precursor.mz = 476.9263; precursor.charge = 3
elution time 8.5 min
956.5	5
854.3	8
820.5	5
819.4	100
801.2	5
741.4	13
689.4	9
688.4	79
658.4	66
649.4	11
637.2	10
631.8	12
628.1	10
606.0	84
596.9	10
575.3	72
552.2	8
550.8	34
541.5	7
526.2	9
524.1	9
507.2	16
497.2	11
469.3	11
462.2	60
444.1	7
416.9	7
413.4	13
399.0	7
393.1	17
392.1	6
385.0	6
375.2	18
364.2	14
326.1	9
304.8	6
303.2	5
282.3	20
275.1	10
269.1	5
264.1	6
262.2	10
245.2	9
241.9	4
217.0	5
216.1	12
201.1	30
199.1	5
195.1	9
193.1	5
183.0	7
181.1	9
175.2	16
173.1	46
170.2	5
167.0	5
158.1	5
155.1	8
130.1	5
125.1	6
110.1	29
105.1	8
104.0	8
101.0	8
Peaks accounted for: 175.2 (y(1) +R), 262.2 (y(2) +S), 375.2 (y(3) +L), 462.2 (y(4) +S), 575.3 (y(5) +L), 688.4 (y(6) +L), 819.4 (y(7) +M), 956.5 (y(8) +H), 507.2 (y(9)++ +G), 550.8 (y(10)++ +S), 658.4 (y(12)++ +SQ), 201.1 (b(2) +LS), 741.4 (b(7)), 854.3 (b(8) +L), 628.1 (b(12)++), 158.1 (y(1)-NH3), 245.2 (y(2)-NH3), 606.0 (y(11)-H2O++), 649.4 (y(12)-H2O++), 173.1 (a(2)), 104.0 (imm M), 110.1 (imm H), 689.4 (y(6) M+1), 820.5 (y(7) M+1)
Likeliest peptide: LSQSGHMLLSLSR (confidence 0.99)
PTMs: none | Mass error: +1.1 ppm | Explained intensity: 69% | Order taken from the database: none

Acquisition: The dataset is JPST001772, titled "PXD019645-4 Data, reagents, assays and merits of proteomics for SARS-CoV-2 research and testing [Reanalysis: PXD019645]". The protease here was trypsin. The instrument was Orbitrap Fusion Lumos. Fragment tolerance: 0.5 m/z.